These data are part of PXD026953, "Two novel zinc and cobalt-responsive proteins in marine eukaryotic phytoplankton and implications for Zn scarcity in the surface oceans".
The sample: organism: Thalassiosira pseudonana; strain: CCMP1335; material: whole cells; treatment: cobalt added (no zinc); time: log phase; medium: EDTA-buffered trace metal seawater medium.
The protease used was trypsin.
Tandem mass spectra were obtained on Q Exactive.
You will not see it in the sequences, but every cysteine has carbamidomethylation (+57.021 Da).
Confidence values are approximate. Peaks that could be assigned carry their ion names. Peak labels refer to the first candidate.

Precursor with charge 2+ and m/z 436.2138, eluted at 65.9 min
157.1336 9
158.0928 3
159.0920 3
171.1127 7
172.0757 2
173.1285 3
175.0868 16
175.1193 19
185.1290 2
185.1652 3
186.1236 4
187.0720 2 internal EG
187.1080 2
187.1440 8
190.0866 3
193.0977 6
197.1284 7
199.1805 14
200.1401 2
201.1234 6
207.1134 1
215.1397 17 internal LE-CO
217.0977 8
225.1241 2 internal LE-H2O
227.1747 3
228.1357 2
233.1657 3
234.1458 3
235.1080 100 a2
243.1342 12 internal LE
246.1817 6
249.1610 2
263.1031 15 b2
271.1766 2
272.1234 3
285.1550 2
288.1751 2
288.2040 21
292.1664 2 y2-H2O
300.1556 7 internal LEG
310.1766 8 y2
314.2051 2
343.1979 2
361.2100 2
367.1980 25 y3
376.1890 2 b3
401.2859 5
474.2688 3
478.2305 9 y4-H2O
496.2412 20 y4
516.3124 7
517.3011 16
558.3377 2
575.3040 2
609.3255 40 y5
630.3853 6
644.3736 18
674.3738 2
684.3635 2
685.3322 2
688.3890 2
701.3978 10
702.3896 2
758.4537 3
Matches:
1. DFLEGYK (medium, 80%)